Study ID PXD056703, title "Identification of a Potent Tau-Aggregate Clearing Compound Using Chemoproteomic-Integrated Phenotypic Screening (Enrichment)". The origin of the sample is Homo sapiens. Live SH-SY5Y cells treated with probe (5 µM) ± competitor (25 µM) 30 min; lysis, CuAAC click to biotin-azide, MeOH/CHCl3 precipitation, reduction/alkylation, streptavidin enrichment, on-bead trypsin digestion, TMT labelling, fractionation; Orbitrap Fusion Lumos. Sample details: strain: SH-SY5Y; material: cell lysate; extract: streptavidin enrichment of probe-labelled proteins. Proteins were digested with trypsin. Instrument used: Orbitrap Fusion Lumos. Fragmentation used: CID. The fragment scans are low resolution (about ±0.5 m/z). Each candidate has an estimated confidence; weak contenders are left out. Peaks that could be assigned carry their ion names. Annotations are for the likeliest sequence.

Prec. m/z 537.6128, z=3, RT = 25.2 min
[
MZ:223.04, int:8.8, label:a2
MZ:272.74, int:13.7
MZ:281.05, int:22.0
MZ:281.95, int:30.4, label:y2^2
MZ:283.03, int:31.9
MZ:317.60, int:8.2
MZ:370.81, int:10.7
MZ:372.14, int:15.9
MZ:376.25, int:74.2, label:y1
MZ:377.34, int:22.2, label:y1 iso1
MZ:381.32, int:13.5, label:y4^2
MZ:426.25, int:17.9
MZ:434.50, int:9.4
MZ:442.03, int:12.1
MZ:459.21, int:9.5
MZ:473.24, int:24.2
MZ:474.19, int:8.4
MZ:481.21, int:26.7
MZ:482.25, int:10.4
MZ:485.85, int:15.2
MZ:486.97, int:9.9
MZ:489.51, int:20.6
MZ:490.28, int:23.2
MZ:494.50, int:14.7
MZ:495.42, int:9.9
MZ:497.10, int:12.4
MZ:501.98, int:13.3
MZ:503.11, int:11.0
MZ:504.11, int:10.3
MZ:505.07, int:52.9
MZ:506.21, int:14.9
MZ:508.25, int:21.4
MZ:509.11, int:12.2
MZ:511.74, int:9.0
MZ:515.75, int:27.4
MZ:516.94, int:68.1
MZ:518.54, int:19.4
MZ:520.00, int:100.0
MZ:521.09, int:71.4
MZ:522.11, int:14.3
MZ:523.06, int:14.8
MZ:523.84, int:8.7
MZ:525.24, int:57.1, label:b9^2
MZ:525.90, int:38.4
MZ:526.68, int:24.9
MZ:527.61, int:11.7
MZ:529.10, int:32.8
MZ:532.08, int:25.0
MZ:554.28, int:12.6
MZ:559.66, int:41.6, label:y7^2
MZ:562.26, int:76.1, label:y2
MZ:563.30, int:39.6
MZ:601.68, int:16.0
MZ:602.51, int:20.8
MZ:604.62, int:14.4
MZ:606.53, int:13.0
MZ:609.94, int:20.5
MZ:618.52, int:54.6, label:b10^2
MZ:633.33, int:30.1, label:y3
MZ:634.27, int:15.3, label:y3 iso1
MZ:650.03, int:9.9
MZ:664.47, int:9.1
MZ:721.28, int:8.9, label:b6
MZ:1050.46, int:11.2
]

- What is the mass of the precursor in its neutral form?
  A neutral mass of 1609.817 Da follows from (m/z − 1.00728) × 3.

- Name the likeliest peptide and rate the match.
  IHNQNNEQAWK[TMT6plex]
Confidence in the match: firm, 99%

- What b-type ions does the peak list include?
  b6, b9 and b10.

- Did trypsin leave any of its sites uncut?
  None present.

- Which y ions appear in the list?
  y1, y2, y3, y4 and y7.

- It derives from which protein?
  Holocytochrome c-type synthase (HCCS, P53701), residues 153 to 163.